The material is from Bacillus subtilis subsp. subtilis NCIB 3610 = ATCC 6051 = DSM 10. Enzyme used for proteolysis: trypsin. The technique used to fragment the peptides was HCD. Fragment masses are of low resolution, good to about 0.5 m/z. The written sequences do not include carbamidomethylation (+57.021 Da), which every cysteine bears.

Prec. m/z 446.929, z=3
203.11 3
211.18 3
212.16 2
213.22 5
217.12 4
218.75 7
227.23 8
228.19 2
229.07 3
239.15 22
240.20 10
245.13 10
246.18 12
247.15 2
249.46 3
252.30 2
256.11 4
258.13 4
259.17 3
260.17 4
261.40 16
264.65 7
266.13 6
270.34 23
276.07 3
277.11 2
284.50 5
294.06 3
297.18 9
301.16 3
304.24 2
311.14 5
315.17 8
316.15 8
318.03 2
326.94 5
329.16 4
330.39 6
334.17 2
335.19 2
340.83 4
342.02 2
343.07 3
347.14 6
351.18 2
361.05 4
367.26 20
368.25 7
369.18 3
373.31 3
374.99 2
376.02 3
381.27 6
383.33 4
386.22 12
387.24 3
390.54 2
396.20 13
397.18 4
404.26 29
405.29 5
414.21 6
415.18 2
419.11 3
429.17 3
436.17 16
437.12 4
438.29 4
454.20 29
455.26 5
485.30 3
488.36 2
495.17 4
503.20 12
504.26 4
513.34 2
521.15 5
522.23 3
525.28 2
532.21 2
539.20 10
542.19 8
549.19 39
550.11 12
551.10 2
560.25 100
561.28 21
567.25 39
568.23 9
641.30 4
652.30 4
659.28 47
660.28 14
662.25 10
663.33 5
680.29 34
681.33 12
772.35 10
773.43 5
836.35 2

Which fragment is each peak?
239.15	b2
246.18	y2
347.14	y3
367.26	b3
368.25	b3 isotope
386.22	y4-18
404.26	y4
405.29	y4 isotope
436.17	b4-18
454.20	b4
455.26	b4 isotope
503.20	y5
504.26	y5 isotope
549.19	b5-18
550.11	b5-18 isotope
560.25	y6
561.28	y6 isotope
567.25	b5
568.23	b5 isotope
659.28	y7
660.28	y7 isotope
662.25	b6-18
663.33	b6-18 isotope
680.29	b6
681.33	b6 isotope
772.35	y8
773.43	y8 isotope
836.35	b8

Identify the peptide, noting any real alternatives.
THQSILVGVGTVK
Match probability: 99%

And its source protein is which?
Riboflavin biosynthesis protein RibD (ribD, P17618), residues 185 to 197.